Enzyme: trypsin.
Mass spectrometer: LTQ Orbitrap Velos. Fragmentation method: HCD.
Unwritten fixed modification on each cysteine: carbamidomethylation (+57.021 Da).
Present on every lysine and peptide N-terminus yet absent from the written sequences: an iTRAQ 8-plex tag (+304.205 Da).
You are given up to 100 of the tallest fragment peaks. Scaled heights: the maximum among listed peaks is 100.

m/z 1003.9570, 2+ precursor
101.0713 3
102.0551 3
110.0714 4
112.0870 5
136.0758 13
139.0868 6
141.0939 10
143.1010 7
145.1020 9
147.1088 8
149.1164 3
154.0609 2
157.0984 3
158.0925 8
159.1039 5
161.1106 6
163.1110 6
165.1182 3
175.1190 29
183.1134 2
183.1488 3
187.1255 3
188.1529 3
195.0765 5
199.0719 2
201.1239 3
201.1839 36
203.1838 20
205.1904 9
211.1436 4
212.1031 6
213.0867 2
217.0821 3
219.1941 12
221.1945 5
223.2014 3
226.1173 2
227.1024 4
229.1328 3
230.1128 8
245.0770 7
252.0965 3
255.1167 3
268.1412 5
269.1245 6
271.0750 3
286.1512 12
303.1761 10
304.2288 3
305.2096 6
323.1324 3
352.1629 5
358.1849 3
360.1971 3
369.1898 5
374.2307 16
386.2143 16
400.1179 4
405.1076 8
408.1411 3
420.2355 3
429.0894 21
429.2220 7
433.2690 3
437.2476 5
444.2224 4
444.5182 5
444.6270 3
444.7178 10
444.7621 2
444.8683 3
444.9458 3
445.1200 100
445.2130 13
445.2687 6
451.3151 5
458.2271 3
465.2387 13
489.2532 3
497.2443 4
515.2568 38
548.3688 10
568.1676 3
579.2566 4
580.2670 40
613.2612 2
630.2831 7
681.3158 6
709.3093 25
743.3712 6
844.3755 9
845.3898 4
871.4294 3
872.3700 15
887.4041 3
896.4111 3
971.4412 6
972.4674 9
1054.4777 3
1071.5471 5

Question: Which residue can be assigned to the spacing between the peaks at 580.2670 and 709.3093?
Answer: The step is 129.0423; glutamate (E) has residue mass 129.0426 and matches it.

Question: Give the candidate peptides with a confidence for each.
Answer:
1. CDEYVTQLDEM(ox)QR (99%)

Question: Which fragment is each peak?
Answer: 175.1190 is y1, 303.1761 is y2, 579.2566 is y4, 465.2387 is b1, 580.2670 is b2, 709.3093 is b3, 872.3700 is b4, 971.4412 is b5, 158.0925 is y1-NH3, 286.1512 is y2-NH3, 386.2143 is y3-CH4SO, 515.2568 is y4-CH4SO, 630.2831 is y5-CH4SO, 743.3712 is y6-CH4SO, 871.4294 is y7-CH4SO, 972.4674 is y8-CH4SO, 1071.5471 is y9-CH4SO, 1054.4777 is b6-H2O, 437.2476 is a1, 681.3158 is a3, 844.3755 is a4, 408.1411 is internal-DEY, 458.2271 is internal-TQLD, 101.0713 is imm Q, 102.0551 is imm E, 112.0870 is imm R-NH3, 136.0758 is imm Y, 305.2096 is tag ion, 845.3898 is a4 M+1